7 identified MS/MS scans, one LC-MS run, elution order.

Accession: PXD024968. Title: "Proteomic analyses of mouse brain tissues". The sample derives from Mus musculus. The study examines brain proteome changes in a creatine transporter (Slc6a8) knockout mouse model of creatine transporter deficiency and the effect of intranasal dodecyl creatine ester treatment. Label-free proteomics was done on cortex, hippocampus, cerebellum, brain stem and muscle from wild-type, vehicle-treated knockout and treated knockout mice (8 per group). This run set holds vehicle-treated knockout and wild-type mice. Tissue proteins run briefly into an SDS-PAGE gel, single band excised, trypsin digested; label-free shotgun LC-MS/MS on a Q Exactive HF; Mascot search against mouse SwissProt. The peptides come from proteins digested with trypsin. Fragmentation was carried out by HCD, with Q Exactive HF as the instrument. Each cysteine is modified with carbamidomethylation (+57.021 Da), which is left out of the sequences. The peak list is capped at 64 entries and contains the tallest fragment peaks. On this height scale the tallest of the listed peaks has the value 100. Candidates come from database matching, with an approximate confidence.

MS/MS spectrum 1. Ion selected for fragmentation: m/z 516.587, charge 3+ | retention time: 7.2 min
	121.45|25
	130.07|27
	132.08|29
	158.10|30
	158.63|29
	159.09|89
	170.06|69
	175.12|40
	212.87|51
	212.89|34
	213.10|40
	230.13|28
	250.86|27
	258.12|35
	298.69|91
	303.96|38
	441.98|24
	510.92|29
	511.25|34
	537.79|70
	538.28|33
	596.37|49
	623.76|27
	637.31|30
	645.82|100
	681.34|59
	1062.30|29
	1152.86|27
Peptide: WASEPEHDHRKR
Confidence: high, 90%
Calculated mass: 1546.7389 Da | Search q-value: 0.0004 | Protein match: Cytochrome c1, heme protein, mitochondrial (Cyc1, Q9D0M3) | Protein positions: 276-287
Annotated peaks:
	121.45|25 <?>
	130.07|27 <?>
	132.08|29 <?>
	158.10|30 <?>
	158.63|29 <?>
	159.09|89 <W immonium>
	170.06|69 <?>
	175.12|40 <y1>
	212.87|51 <?>
	212.89|34 <?>
	213.10|40 <?>
	230.13|28 <a2>
	250.86|27 <?>
	258.12|35 <b2>
	298.69|91 <y4^2+>
	303.96|38 <?>
	441.98|24 <?>
	510.92|29 <precursor-17^3+>
	511.25|34 <precursor-17^3+ M+1>
	537.79|70 <y8^2+>
	538.28|33 <?>
	596.37|49 <y4>
	623.76|27 <?>
	637.31|30 <y10-17^2+>
	645.82|100 <y10^2+>
	681.34|59 <y11^2+>
	1062.30|29 <?>
	1152.86|27 <?>

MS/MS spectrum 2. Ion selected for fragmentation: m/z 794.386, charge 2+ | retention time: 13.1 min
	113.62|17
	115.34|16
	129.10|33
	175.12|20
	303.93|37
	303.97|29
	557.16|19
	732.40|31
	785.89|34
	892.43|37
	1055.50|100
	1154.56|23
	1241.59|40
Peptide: KSMSVYCSPAKSSR
Confidence: high, 90%
Calculated mass: 1586.7545 Da | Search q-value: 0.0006 | Protein match: Sarcoplasmic/endoplasmic reticulum calcium ATPase 1 (Atp2a1, Q8R429) | Protein positions: 492-505
Annotated peaks:
	113.62|17 <?>
	115.34|16 <?>
	129.10|33 <?>
	175.12|20 <y1>
	303.93|37 <?>
	303.97|29 <?>
	557.16|19 <?>
	732.40|31 <y7>
	785.89|34 <?>
	892.43|37 <y8>
	1055.50|100 <y9>
	1154.56|23 <y10>
	1241.59|40 <y11>

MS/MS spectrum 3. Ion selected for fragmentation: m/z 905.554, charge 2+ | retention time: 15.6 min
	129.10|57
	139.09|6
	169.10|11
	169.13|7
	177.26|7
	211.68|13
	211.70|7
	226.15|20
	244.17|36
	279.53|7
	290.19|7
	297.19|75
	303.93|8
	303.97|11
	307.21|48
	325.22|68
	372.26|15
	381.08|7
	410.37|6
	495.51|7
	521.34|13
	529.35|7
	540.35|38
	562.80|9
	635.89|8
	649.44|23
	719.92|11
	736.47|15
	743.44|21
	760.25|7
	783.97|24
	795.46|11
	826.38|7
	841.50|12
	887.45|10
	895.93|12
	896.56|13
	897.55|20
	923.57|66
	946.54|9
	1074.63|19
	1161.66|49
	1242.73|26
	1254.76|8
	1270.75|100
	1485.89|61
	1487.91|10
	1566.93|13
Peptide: KPVPVKPAQEPVPAKPK
Confidence: very high, 99%
Calculated mass: 1809.0876 Da | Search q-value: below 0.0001 | Protein match: Titin (Ttn, A2ASS6) | Protein positions: 10665-10681
Annotated peaks:
	129.10|57 <y1-18>
	139.09|6 <?>
	169.10|11 <internal PA>
	169.13|7 <?>
	177.26|7 <?>
	211.68|13 <?>
	211.70|7 <?>
	226.15|20 <b2>
	244.17|36 <y2>
	279.53|7 <?>
	290.19|7 <?>
	297.19|75 <internal KPA>
	303.93|8 <?>
	303.97|11 <?>
	307.21|48 <b3-18>
	325.22|68 <b3>
	372.26|15 <y3>
	381.08|7 <?>
	410.37|6 <?>
	495.51|7 <?>
	521.34|13 <b5>
	529.35|7 <?>
	540.35|38 <y5>
	562.80|9 <?>
	635.89|8 <b12^2+>
	649.44|23 <b6>
	719.92|11 <b14^2+>
	736.47|15 <y7>
	743.44|21 <y14^2+>
	760.25|7 <?>
	783.97|24 <b15^2+>
	795.46|11 <?>
	826.38|7 <?>
	841.50|12 <y16^2+>
	887.45|10 <?>
	895.93|12 <?>
	896.56|13 <?>
	897.55|20 <?>
	923.57|66 <?>
	946.54|9 <?>
	1074.63|19 <b10>
	1161.66|49 <y11>
	1242.73|26 <?>
	1254.76|8 <?>
	1270.75|100 <b12>
	1485.89|61 <y14>
	1487.91|10 <?>
	1566.93|13 <b15>

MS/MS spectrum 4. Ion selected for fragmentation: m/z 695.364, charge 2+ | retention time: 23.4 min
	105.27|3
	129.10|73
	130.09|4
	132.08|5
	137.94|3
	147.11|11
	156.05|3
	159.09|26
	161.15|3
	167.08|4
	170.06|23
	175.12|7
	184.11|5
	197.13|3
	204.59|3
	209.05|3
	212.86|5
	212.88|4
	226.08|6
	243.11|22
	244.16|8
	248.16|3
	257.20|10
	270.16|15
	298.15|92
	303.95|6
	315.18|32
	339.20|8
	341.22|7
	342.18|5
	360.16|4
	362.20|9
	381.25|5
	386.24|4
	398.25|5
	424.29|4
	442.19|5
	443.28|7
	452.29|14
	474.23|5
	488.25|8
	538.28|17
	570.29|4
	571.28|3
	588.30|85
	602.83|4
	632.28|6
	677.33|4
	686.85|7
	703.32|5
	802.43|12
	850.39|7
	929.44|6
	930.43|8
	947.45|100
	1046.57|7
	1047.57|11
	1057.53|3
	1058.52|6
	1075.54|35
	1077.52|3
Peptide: WKKPFDPENTK
Confidence: very high, 99%
Calculated mass: 1388.7089 Da | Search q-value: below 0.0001 | Protein match: Alpha-1-antitrypsin 1-5 (Serpina1e, Q00898) | Protein positions: 212-222
Annotated peaks:
	105.27|3 <?>
	129.10|73 <y1-18>
	130.09|4 <y1-17>
	132.08|5 <?>
	137.94|3 <?>
	147.11|11 <y1>
	156.05|3 <?>
	159.09|26 <W immonium>
	161.15|3 <?>
	167.08|4 <?>
	170.06|23 <?>
	175.12|7 <?>
	184.11|5 <?>
	197.13|3 <?>
	204.59|3 <?>
	209.05|3 <?>
	212.86|5 <?>
	212.88|4 <?>
	226.08|6 <?>
	243.11|22 <?>
	244.16|8 <?>
	248.16|3 <y2>
	257.20|10 <internal KK>
	270.16|15 <?>
	298.15|92 <b2-17>
	303.95|6 <?>
	315.18|32 <b2>
	339.20|8 <?>
	341.22|7 <?>
	342.18|5 <?>
	360.16|4 <internal PFD>
	362.20|9 <y3>
	381.25|5 <?>
	386.24|4 <?>
	398.25|5 <?>
	424.29|4 <?>
	442.19|5 <internal PENT>
	443.28|7 <b3>
	452.29|14 <?>
	474.23|5 <y8^2+>
	488.25|8 <internal KPFD>
	538.28|17 <y9^2+>
	570.29|4 <y5-18>
	571.28|3 <y5-17>
	588.30|85 <y5>
	602.83|4 <?>
	632.28|6 <?>
	677.33|4 <?>
	686.85|7 <precursor-17^2+>
	703.32|5 <y6>
	802.43|12 <b6>
	850.39|7 <y7>
	929.44|6 <y8-18>
	930.43|8 <y8-17>
	947.45|100 <y8>
	1046.57|7 <?>
	1047.57|11 <?>
	1057.53|3 <y9-18>
	1058.52|6 <y9-17>
	1075.54|35 <y9>
	1077.52|3 <?>

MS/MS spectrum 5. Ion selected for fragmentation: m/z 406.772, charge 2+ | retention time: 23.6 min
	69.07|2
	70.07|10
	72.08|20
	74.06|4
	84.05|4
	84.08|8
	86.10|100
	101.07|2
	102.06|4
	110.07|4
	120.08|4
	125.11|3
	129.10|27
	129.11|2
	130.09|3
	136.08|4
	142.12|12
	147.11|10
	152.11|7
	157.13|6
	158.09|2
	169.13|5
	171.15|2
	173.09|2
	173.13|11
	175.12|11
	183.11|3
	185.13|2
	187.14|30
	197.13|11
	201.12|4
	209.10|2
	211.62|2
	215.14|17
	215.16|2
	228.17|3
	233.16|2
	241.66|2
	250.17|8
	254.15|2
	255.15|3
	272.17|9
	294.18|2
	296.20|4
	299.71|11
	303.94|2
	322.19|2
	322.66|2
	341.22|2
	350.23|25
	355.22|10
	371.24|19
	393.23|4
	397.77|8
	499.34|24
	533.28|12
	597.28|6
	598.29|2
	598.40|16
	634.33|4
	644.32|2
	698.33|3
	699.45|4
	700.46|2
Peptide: LTVKVPR
Confidence: very high, 99%
Calculated mass: 811.5280 Da | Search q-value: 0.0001 | Protein match: Obscurin (Obscn, A2AAJ9) | Protein positions: 2324-2330
Annotated peaks:
	69.07|2 <?>
	70.07|10 <P immonium>
	72.08|20 <V immonium>
	74.06|4 <T immonium>
	84.05|4 <?>
	84.08|8 <K-17 immonium>
	86.10|100 <L/I immonium>
	101.07|2 <?>
	102.06|4 <?>
	110.07|4 <?>
	120.08|4 <?>
	125.11|3 <?>
	129.10|27 <?>
	129.11|2 <R immonium>
	130.09|3 <?>
	136.08|4 <?>
	142.12|12 <?>
	147.11|10 <?>
	152.11|7 <?>
	157.13|6 <?>
	158.09|2 <y1-17>
	169.13|5 <?>
	171.15|2 <?>
	173.09|2 <?>
	173.13|11 <internal TV-28>
	175.12|11 <y1>
	183.11|3 <internal TV-18>
	185.13|2 <?>
	187.14|30 <a2>
	197.13|11 <b2-18>
	201.12|4 <internal TV>
	209.10|2 <?>
	211.62|2 <?>
	215.14|17 <b2>
	215.16|2 <?>
	228.17|3 <internal VK>
	233.16|2 <?>
	241.66|2 <y4-17^2+>
	250.17|8 <y4^2+>
	254.15|2 <?>
	255.15|3 <y2-17>
	272.17|9 <y2>
	294.18|2 <?>
	296.20|4 <b3-18>
	299.71|11 <y5^2+>
	303.94|2 <?>
	322.19|2 <?>
	322.66|2 <?>
	341.22|2 <y6-18^2+>
	350.23|25 <y6^2+>
	355.22|10 <?>
	371.24|19 <y3>
	393.23|4 <?>
	397.77|8 <precursor-18^2+>
	499.34|24 <y4>
	533.28|12 <?>
	597.28|6 <?>
	598.29|2 <?>
	598.40|16 <y5>
	634.33|4 <?>
	644.32|2 <?>
	698.33|3 <?>
	699.45|4 <y6>
	700.46|2 <?>

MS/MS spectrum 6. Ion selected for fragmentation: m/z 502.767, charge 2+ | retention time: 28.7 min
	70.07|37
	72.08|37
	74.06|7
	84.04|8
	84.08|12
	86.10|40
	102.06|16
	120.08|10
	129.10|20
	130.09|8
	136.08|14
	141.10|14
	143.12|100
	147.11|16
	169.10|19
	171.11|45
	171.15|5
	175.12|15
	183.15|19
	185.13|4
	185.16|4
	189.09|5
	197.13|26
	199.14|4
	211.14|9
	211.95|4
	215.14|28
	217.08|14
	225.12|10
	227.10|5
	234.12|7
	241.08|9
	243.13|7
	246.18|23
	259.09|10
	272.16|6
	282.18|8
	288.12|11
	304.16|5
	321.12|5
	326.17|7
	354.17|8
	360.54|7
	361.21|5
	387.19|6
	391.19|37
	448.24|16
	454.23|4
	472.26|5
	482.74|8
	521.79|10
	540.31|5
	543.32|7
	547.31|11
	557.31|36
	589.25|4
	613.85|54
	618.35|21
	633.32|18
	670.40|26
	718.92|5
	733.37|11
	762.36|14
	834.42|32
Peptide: AVTDAVSDVK
Confidence: very high, 99%
Calculated mass: 1003.5186 Da | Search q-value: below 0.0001 | Protein match: Nebulin (Neb, A0A571BF58) | Protein positions: 6050-6059
Annotated peaks:
	70.07|37 <?>
	72.08|37 <V immonium>
	74.06|7 <T immonium>
	84.04|8 <?>
	84.08|12 <K-17 immonium>
	86.10|40 <?>
	102.06|16 <?>
	120.08|10 <?>
	129.10|20 <y1-18>
	130.09|8 <y1-17>
	136.08|14 <?>
	141.10|14 <?>
	143.12|100 <a2>
	147.11|16 <y1>
	169.10|19 <?>
	171.11|45 <b2>
	171.15|5 <?>
	175.12|15 <?>
	183.15|19 <?>
	185.13|4 <?>
	185.16|4 <?>
	189.09|5 <?>
	197.13|26 <?>
	199.14|4 <?>
	211.14|9 <?>
	211.95|4 <?>
	215.14|28 <?>
	217.08|14 <?>
	225.12|10 <?>
	227.10|5 <?>
	234.12|7 <?>
	241.08|9 <?>
	243.13|7 <?>
	246.18|23 <y2>
	259.09|10 <?>
	272.16|6 <b3>
	282.18|8 <?>
	288.12|11 <internal TDA>
	304.16|5 <?>
	321.12|5 <?>
	326.17|7 <?>
	354.17|8 <?>
	360.54|7 <?>
	361.21|5 <y3>
	387.19|6 <b4>
	391.19|37 <?>
	448.24|16 <y4>
	454.23|4 <?>
	472.26|5 <?>
	482.74|8 <?>
	521.79|10 <?>
	540.31|5 <?>
	543.32|7 <?>
	547.31|11 <y5>
	557.31|36 <?>
	589.25|4 <?>
	613.85|54 <?>
	618.35|21 <y6>
	633.32|18 <?>
	670.40|26 <?>
	718.92|5 <?>
	733.37|11 <y7>
	762.36|14 <?>
	834.42|32 <y8>

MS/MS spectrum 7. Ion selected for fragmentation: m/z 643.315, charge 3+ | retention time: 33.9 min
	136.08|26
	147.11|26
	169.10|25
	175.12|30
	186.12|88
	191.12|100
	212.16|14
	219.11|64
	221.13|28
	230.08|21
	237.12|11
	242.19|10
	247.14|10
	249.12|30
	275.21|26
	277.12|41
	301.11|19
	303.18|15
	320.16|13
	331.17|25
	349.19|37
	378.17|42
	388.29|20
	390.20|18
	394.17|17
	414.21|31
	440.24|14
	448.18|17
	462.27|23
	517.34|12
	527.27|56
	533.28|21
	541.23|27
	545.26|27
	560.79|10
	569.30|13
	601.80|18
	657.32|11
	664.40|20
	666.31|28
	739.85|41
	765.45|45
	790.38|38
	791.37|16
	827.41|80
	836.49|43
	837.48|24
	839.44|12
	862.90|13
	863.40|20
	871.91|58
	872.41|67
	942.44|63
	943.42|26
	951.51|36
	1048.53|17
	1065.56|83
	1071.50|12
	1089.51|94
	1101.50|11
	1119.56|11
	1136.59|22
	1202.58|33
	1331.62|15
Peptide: GKYTFEIFDGKDSHQR
Confidence: very high, 99%
Calculated mass: 1926.9224 Da | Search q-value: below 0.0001 | Protein match: Myomesin 2 (Myom2, Q14BI5) | Protein positions: 1299-1314
Annotated peaks:
	136.08|26 <Y immonium>
	147.11|26 <?>
	169.10|25 <b2-17>
	175.12|30 <y1>
	186.12|88 <b2>
	191.12|100 <?>
	212.16|14 <?>
	219.11|64 <?>
	221.13|28 <internal TF-28>
	230.08|21 <?>
	237.12|11 <?>
	242.19|10 <?>
	247.14|10 <?>
	249.12|30 <internal TF>
	275.21|26 <?>
	277.12|41 <internal FE>
	301.11|19 <?>
	303.18|15 <y2>
	320.16|13 <?>
	331.17|25 <b3-18>
	349.19|37 <b3>
	378.17|42 <internal TFE>
	388.29|20 <?>
	390.20|18 <internal FEI>
	394.17|17 <?>
	414.21|31 <y7^2+>
	440.24|14 <y3>
	448.18|17 <?>
	462.27|23 <?>
	517.34|12 <?>
	527.27|56 <y4>
	533.28|21 <?>
	541.23|27 <internal YTFE>
	545.26|27 <y9^2+>
	560.79|10 <?>
	569.30|13 <?>
	601.80|18 <y10^2+>
	657.32|11 <y11-18^2+>
	664.40|20 <?>
	666.31|28 <y11^2+>
	739.85|41 <y12^2+>
	765.45|45 <?>
	790.38|38 <y13^2+>
	791.37|16 <?>
	827.41|80 <y7>
	836.49|43 <?>
	837.48|24 <?>
	839.44|12 <b7>
	862.90|13 <y14-18^2+>
	863.40|20 <y14-17^2+>
	871.91|58 <y14^2+>
	872.41|67 <y14^2+ M+1>
	942.44|63 <y8>
	943.42|26 <?>
	951.51|36 <?>
	1048.53|17 <?>
	1065.56|83 <?>
	1071.50|12 <y9-18>
	1089.51|94 <y9>
	1101.50|11 <b9>
	1119.56|11 <?>
	1136.59|22 <?>
	1202.58|33 <y10>
	1331.62|15 <y11>